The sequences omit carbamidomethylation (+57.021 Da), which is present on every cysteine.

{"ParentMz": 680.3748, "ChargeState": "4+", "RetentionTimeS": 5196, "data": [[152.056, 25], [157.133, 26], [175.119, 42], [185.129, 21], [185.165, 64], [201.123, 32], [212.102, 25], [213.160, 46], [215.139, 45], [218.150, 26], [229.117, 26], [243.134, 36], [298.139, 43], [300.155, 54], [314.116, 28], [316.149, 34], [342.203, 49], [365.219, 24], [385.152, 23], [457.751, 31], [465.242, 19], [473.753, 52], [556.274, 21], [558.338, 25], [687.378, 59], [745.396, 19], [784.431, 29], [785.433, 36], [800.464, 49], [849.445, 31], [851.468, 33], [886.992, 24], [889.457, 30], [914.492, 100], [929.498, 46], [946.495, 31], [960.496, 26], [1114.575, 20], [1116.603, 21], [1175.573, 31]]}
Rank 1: LVEIMAGKKPHTPALDAPNQELFAK
How sure: good, 90%
Elemental formula: C123H200N32O35S | Calculated monoisotopic mass: 2717.4575 Da | Backbone bonds with an ion: 7 of 24 | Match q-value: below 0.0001
Fragment ions:
* 185.17 = a2
* 201.12 = y2-NH3
* 213.16 = b2
* 218.15 = y2
* 300.16 = int. ALD
* 342.20 = b3
* 365.22 = y3
* 465.24 = y8-NH3++
* 473.75 = y8++
* 849.45 = y7
* 851.47 = b16++
* 886.99 = b17++
* 946.50 = y8

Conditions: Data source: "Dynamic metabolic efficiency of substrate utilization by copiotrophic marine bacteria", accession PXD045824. The study's record names Alteromonas macleodii and Ruegeria pomeroyi DSS-3. The sample: strain: DSS-3; material: cells; medium: glucose + acetate. Enzyme: trypsin. Instrument used: Orbitrap Fusion.